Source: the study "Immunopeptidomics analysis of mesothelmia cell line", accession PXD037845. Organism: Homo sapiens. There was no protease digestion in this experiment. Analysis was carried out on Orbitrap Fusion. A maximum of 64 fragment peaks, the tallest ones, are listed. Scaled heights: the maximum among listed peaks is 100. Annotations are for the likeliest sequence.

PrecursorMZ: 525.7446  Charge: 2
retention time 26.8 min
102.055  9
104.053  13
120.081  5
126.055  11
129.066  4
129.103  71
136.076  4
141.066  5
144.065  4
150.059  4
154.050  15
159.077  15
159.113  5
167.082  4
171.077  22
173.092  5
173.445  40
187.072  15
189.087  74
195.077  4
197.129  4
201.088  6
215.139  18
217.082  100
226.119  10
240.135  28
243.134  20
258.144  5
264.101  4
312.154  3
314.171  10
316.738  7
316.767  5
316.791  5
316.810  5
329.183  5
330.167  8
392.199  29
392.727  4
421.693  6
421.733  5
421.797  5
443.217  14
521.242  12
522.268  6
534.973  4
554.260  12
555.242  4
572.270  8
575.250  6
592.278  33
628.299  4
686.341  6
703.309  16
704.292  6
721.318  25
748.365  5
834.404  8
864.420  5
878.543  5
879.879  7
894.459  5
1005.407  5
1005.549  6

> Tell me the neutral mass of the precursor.
1049.475 Da, where the mass equals 2 times (m/z − 1.00728).

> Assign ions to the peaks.
y1 +M 150.059 | y2 +N 264.101 | y3 +K 392.199 | y4 +E 521.242 | y5 +A 592.278 | y6 +E 721.318 | y7 +I 834.404 | b2 +SE 217.082 | b3 +I 330.167 | y5-17 575.250 | y6-18 703.309 | y6-17 704.292 | b3-18 312.154 | a2 189.087 | internal EA-28 173.092 | internal EA 201.088 | internal EI-28 215.139 | internal EK-18 240.135 | internal EI 243.134 | internal EK 258.144 | internal IEA 314.171 | internal AEK 329.183 | internal EIEA 443.217 | imm E 102.055 | imm M 104.053

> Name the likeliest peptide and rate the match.
#1 SEIEAEKNM	0.99

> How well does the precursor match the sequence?
Using the theoretical m/z of 525.7422, one obtains an error of +4.5 ppm.

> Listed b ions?
b2 and b3.

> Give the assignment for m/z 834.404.
The signal at m/z 834.404 is annotated y7: the last 7 residues (IEAEKNM), charge 1+.